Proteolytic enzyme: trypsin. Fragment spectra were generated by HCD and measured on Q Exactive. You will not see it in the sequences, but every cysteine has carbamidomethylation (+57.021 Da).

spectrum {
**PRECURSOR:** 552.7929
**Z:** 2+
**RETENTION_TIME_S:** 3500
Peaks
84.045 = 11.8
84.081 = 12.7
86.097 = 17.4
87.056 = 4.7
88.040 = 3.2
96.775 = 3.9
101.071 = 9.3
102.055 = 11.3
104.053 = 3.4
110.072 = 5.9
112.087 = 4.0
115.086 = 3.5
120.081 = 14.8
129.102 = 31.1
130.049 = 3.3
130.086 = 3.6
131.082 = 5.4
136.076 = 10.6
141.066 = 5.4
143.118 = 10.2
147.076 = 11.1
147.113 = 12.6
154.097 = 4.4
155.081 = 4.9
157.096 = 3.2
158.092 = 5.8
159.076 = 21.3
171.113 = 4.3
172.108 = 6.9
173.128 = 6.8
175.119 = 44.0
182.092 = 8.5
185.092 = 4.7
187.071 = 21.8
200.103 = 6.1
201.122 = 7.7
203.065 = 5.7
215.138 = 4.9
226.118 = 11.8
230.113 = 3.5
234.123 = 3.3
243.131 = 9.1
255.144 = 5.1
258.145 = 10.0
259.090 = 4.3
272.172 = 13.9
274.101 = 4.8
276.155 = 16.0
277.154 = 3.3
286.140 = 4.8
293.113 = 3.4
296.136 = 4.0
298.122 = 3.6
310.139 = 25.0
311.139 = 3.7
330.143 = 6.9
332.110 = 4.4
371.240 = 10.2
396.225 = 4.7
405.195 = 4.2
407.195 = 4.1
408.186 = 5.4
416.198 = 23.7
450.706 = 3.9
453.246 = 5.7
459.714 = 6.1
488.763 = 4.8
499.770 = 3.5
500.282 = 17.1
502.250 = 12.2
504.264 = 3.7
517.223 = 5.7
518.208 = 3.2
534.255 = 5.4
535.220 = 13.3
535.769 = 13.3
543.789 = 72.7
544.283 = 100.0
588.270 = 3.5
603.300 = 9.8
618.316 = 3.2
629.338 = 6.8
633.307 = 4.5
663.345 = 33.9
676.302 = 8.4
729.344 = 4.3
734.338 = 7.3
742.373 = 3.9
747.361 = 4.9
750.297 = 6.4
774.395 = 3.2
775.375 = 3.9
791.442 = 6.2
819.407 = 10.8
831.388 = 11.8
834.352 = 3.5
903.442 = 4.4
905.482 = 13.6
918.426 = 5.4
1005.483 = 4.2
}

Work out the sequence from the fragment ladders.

A neutral mass of 1103.571 Da follows from the precursor at m/z 552.7929 with charge 2+.

From a start of water plus a proton (19.018), the y ions read from the C-terminal end:
y1 175.119: +156.101 = R
y2 272.172: +97.053 = P
y3 371.240: +99.068 = V
y4 500.282: +129.042 = E
y5 663.345: +163.063 = Y
y6 791.442: +128.097 = K
y7 905.482: +114.040 = N
Gap from the last y ion to MH+: 199.10 = perhaps A + Q (order unknown)

Result: <gap 199.10>NKYEVPR, incomplete where a mass is shown.

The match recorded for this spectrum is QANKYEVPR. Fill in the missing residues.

Gap 199.10 -> QA (199.096)
The whole peptide comes to 1103.572 Da, against 1103.571 measured.

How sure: almost certain, 99%
Marked peaks: 544.283 -> prec-NH3++; 543.789 -> prec-H2O++; 175.119 -> y1; 663.345 -> y5; 500.282 -> y4; 272.172 -> y2; 905.482 -> y7; 84.081 -> K-NH3 immonium; 84.045 -> E-H2O immonium; 102.055 -> E immonium; 136.076 -> Y immonium; 371.240 -> y3; 101.071 -> a1; 182.092 -> b2-H2O; 172.108 -> a2; 791.442 -> y6; 200.103 -> b2; 158.092 -> y1-NH3; 453.246 -> y7++; 255.144 -> y2-NH3; 488.763 -> y8++; 396.225 -> y6++; 87.056 -> N immonium; 112.087 -> R-NH3 immonium; 296.136 -> b3-H2O